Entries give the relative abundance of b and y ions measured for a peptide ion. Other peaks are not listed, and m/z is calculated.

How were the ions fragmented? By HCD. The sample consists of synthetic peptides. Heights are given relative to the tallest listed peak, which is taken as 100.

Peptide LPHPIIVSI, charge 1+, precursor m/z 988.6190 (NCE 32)
211.144 28 "b2",
219.134 4 "y2",
318.202 3 "y3",
348.203 100 "b3",
431.286 4 "y4",
445.256 19 "b4",
558.340 28 "b5",
641.423 29 "y6",
671.424 34 "b6",
770.492 26 "b7",
778.482 34 "y7",
857.524 6 "b8",
875.535 13 "y8"

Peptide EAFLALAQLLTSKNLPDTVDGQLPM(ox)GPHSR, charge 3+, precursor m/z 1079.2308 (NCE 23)
175.119 7 "y1",
201.087 11 "b2",
262.151 7 "y2",
348.155 29 "b3",
399.190 20 "y7^2",
455.732 11 "y8^2",
461.239 16 "b4",
496.263 5 "y4",
532.277 30 "b5",
548.272 24 "y10^2",
553.284 11 "y5",
605.785 3 "y11^2",
645.361 25 "b6",
655.320 4 "y12^2",
700.320 3 "y6",
705.843 12 "y13^2",
716.398 19 "b7",
750.925 6 "b14^2",
797.372 100 "y7",
807.467 10 "b15^2",
811.883 50 "y15^2",
844.456 15 "b8",
868.425 7 "y16^2",
910.456 16 "y8",
925.447 8 "y17^2",
957.540 26 "b9",
964.030 5 "b18^2",
989.494 11 "y18^2",
1013.565 5 "b19^2",
1033.010 15 "y19^2",
1038.515 4 "y9",
1070.625 12 "b10",
1083.534 35 "y20^2",
1095.536 27 "y10",
1099.589 3 "b21^2",
1140.076 30 "y21^2",
1163.618 4 "b22^2",
1171.672 7 "b11",
1196.618 23 "y22^2",
1210.563 28 "y11",
1220.160 14 "b23^2",
1260.647 30 "y23^2",
1296.166 47 "y24^2",
1309.632 6 "y12",
1352.708 22 "y25^2",
1386.799 2 "b13",
1388.227 23 "y26^2",
1410.679 7 "y13",
1444.769 5 "y27^2",
1500.842 4 "b14",
1518.303 2 "y28^2",
1525.706 3 "y14",
1531.287 2 "b29^2",
1613.926 31 "b15",
1622.759 20 "y15"

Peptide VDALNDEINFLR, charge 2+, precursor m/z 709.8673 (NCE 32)
175.119 17 "y1",
215.103 74 "b2",
286.140 100 "b3",
288.203 11 "y2",
399.224 6 "b4",
435.271 13 "y3",
510.759 1 "y8^2",
513.267 1 "b5",
549.314 37 "y4",
567.301 1 "y9^2",
662.398 33 "y5",
757.336 1 "b7",
791.441 37 "y6",
906.468 42 "y7",
1020.511 89 "y8",
1133.595 19 "y9",
1204.632 12 "y10",
1319.659 8 "y11"

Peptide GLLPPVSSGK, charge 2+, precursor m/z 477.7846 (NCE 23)
147.113 1 "y1",
171.113 16 "b2",
284.197 24 "b3",
287.663 1 "y6^2",
336.190 63 "y7^2",
378.198 1 "y4",
381.250 1 "b4",
392.732 24 "y8^2",
477.267 2 "y5",
574.320 8 "y6",
577.371 1 "b6",
671.372 100 "y7",
784.456 8 "y8"

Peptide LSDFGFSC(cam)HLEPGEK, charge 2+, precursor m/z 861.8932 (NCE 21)
147.113 9 "y1",
201.123 8 "b2",
430.230 100 "y4",
559.272 18 "y5",
630.788 7 "y11^2",
672.356 10 "y6",
704.322 42 "y12^2",
761.835 26 "y13^2",
788.840 7 "b14^2",
805.351 11 "y14^2",
809.415 8 "y7",
969.446 10 "y8",
1051.430 8 "b9",
1056.478 23 "y9",
1164.514 14 "b10",
1260.568 16 "y11",
1293.557 76 "b11",
1576.674 7 "b14"

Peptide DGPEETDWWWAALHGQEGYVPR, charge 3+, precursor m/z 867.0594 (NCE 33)
175.119 20 "y1",
270.108 17 "b3",
272.172 26 "y2",
371.240 6 "y3",
399.151 6 "b4",
521.757 40 "y9^2",
528.194 6 "b5",
578.299 7 "y10^2",
591.325 29 "y5",
613.817 13 "y11^2",
629.241 4 "b6",
649.336 21 "y12^2",
720.367 16 "y6",
742.376 47 "y13^2",
835.415 41 "y14^2",
848.426 15 "y7",
905.448 99 "y8",
928.455 24 "y15^2",
985.968 21 "y16^2",
1036.492 29 "y17^2",
1042.506 100 "y9",
1101.014 17 "y18^2",
1155.591 37 "y10",
1226.628 48 "y11",
1297.665 51 "y12",
1483.744 32 "y13",
1669.823 5 "y14"

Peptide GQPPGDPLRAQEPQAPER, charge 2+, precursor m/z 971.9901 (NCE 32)
175.119 7 "y1",
186.087 3 "b2",
401.214 3 "y3",
472.251 1 "y4",
591.305 1 "y10^2",
696.373 100 "y12^2",
697.363 19 "y6",
736.368 1 "b14^2",
753.887 1 "y13^2",
826.405 1 "y7",
879.450 6 "y16^2",
954.464 3 "y8",
1025.501 3 "y9",
1246.617 6 "b12",
1391.739 1 "y12",
1471.729 1 "b14",
1542.766 1 "b15",
1768.861 1 "b17"

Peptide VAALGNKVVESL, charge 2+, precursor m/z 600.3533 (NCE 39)
132.102 34 "y1",
171.113 100 "b2",
219.134 40 "y2",
242.150 57 "b3",
327.700 1 "b7^2",
348.177 1 "y3",
355.234 2 "b4",
412.255 1 "b5",
423.240 1 "y8^2",
447.245 1 "y4",
526.298 3 "b6",
546.313 1 "y5",
654.393 9 "b7",
674.408 2 "y6",
753.462 12 "b8",
788.451 1 "y7",
845.473 5 "y8",
852.530 3 "b9",
958.557 1 "y9",
981.573 1 "b10",
1029.594 1 "y10",
1100.631 1 "y11"

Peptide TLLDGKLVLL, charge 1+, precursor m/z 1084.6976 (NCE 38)
215.139 100 "b2",
245.186 4 "y2",
328.223 15 "b3",
443.250 20 "b4",
500.271 9 "b5",
628.366 19 "b6",
741.451 69 "b7",
840.519 11 "b8"

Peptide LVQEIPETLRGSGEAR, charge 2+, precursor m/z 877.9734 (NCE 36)
175.119 41 "y1",
213.160 18 "b2",
246.156 100 "y2",
341.218 42 "b3",
423.233 3 "y8^2",
432.220 3 "y4",
470.261 56 "b4",
473.757 18 "y9^2",
576.274 16 "y6",
583.345 6 "b5",
586.805 27 "y11^2",
643.347 48 "y12^2",
707.868 2 "y13^2",
771.897 20 "y14^2",
821.431 9 "y15^2",
946.506 6 "y9",
1172.602 29 "y11",
1179.673 3 "b10",
1509.791 27 "b14",
1580.828 2 "b15"

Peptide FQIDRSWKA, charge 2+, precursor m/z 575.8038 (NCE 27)
218.150 28 "y2",
276.134 88 "b2",
389.218 6 "b3",
404.229 3 "y3",
467.233 3 "b7^2",
502.270 16 "y8^2",
504.245 5 "b4",
531.280 37 "b8^2",
647.362 14 "y5",
660.346 5 "b5",
747.378 10 "b6",
762.389 30 "y6",
875.473 100 "y7",
933.458 85 "b7",
1003.532 7 "y8"

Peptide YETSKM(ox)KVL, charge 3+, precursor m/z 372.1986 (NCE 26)
132.102 51 "y1",
231.170 18 "y2",
293.113 32 "b2",
317.701 6 "y5^2",
359.265 7 "y3",
361.217 23 "y6^2",
394.161 3 "b3",
411.741 100 "y7^2",
476.263 76 "y8^2",
506.301 11 "y4",
634.396 8 "y5",
721.428 12 "y6"

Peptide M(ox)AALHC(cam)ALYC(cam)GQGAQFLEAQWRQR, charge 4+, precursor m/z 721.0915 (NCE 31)
175.119 17 "y1",
219.080 9 "b2",
290.117 8 "b3",
303.178 4 "y2",
350.649 10 "b6^2",
386.167 20 "b7^2",
422.730 9 "y6^2",
442.710 6 "b8^2",
487.252 5 "y7^2",
524.241 5 "b9^2",
540.260 9 "b5",
543.794 9 "y8^2",
612.297 7 "y15^3",
617.328 22 "y9^2",
681.357 21 "y10^2",
700.291 6 "b6",
716.876 24 "y11^2",
745.387 88 "y12^2",
771.328 34 "b7",
809.416 25 "y13^2",
827.055 2 "y20^3",
837.927 100 "y14^2",
844.454 7 "y6",
884.412 47 "b8",
912.108 2 "y23^3",
917.942 62 "y15^2",
973.496 3 "y7",
999.474 27 "y16^2",
1047.475 17 "b9",
1056.016 6 "y17^2",
1091.534 4 "y18^2",
1171.549 6 "y19^2",
1233.649 2 "y9"

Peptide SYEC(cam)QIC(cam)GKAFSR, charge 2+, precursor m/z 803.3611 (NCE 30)
175.119 15 "y1",
251.103 31 "b2",
262.151 14 "y2",
333.190 25 "y6^2",
380.145 20 "b3",
409.219 20 "y3",
480.257 30 "y4",
540.176 6 "b4",
608.352 7 "y5",
613.792 50 "y10^2",
665.373 45 "y6",
668.234 14 "b5",
678.313 50 "y11^2",
759.845 19 "y12^2",
781.319 10 "b6",
825.404 100 "y7",
938.488 55 "y8",
1066.546 34 "y9",
1226.577 29 "y10",
1355.620 19 "y11"